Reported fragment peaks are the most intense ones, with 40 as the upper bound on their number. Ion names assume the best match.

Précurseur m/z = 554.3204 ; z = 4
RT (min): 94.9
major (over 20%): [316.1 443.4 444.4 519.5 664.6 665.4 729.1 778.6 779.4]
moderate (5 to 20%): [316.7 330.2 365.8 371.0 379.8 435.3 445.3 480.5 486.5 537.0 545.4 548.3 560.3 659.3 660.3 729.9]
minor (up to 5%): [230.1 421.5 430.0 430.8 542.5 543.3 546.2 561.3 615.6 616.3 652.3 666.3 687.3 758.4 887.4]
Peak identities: [(664.6, "y10++"), (443.4, "y10+++"), (729.1, "y11++"), (486.5, "y11+++"), (778.6, "y12++"), (519.5, "y12+++"), (560.3, "b3"), (659.3, "b4"), (330.2, "b4++"), (758.4, "b5"), (379.8, "b5++"), (887.4, "b6"), (561.3, "b3 isotope"), (660.3, "b4 isotope")]
Interpretation: SK[TMT6plex]DVVEPLLRPQWYVR (very likely)
Theoretical neutral mass: 2213.2524 Da
Error: +0.1 ppm
Bonds covered: 4 of 15
Protein: Valine--tRNA ligase (VARS1, P26640)
Location: 666-681
Order not shown by the fragments: S1-D3, P7-R16

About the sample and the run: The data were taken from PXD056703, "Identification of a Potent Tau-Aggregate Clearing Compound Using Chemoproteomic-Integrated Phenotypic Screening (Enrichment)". organism=Homo sapiens. Protease for the digest: trypsin. These are CID spectra acquired on Orbitrap Fusion Lumos. MS2 resolution: low (0.5 m/z tolerance).